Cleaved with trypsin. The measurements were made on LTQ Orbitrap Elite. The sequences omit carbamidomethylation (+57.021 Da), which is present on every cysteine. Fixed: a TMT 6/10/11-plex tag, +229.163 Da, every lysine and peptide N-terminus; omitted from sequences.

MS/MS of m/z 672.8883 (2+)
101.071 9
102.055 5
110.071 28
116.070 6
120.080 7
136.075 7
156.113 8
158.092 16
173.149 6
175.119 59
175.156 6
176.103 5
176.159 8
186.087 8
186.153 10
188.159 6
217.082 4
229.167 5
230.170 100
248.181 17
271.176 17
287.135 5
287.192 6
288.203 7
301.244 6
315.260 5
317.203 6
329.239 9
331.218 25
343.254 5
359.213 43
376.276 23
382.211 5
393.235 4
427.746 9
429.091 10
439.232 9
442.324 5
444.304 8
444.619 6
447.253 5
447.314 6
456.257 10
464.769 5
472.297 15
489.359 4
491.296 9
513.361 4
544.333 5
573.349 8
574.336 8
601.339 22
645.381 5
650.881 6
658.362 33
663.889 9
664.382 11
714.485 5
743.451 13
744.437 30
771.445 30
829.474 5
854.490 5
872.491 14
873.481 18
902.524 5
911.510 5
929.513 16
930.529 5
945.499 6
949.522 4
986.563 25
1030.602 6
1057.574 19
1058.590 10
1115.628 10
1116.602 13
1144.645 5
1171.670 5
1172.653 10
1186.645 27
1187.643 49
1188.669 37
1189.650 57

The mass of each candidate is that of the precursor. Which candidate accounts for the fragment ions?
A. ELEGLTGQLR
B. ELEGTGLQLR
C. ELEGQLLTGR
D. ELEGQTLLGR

Candidate A. Matched b and y ions per candidate: 14 for A, 11 for B, 8 for C and 8 for D.

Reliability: very strong
Assignments:
175.119 y1
288.203 y2
574.336 y5
744.437 y7
873.481 y8
986.563 y9
359.213 b1
472.297 b2
601.339 b3
658.362 b4
771.445 b5
872.491 b6
929.513 b7
1057.574 b8
158.092 y1-NH3
271.176 y2-NH3
456.257 y4-NH3
854.490 b6-H2O
911.510 b7-H2O
331.218 a1
444.304 a2
573.349 a3
743.451 a5
663.889 p-H2O²⁺
186.087 internal GQ
287.135 internal TGQ
101.071 imm(Q)
102.055 imm(E)
230.170 whole tag